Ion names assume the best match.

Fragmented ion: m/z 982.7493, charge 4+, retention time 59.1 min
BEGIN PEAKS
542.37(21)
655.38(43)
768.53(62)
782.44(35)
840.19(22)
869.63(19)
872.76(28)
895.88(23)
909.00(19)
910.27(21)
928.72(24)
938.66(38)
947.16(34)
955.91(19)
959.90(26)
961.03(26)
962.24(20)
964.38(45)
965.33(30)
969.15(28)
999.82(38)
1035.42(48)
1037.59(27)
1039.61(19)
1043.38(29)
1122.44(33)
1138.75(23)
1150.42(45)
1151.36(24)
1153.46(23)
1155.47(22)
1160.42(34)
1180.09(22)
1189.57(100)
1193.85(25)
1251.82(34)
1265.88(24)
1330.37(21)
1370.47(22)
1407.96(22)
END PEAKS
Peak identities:
782.44  y7
955.91  y19 2+
1153.46  b10
840.19  b14 2+
1189.57  b33 3+
1330.37  y25-H2O 2+
1265.88  b22 2+ or y24-H2O 2+
Suggested sequence: ENASRYGFDIPEIWIEPGRSLVGDAGTTLYTVGSQK picked at isotope +1 85% / KLLDGSETAGFTFQIGANATQNINVTIGNM[Oxidation]DATTLGVK picked at isotope +1 5%
More than one sequence is compatible with the scan.
PTMs: none | Formula: C175H268N46O57 | Matched intensity: 20% | Bonds covered: 5 of 35 | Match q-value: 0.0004 | From protein: Diaminopimelate decarboxylase (lysA, P23630) | Residues: 275-310 | Organism: Bacillus subtilis | Measured neutral mass: 3926.968 Da (M+1 peak) | Residues whose order the peaks leave open: E1-I10, P11-W14, I15-P17, G18-L29, Y30-G33, S34-K36

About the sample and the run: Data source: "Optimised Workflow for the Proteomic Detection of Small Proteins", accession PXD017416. Sample from Bacillus subtilis subsp. subtilis str. 168. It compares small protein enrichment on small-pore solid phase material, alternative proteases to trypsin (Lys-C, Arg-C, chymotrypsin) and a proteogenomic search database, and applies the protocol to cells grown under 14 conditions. The sample: strain: 168 trp+; material: cells (intracellular proteins); extract: Lys-C digest; method: LTQ Orbitrap Elite, CID. Protease: trypsin. Fragmentation by CID. MS2 resolution: low (0.5 m/z tolerance).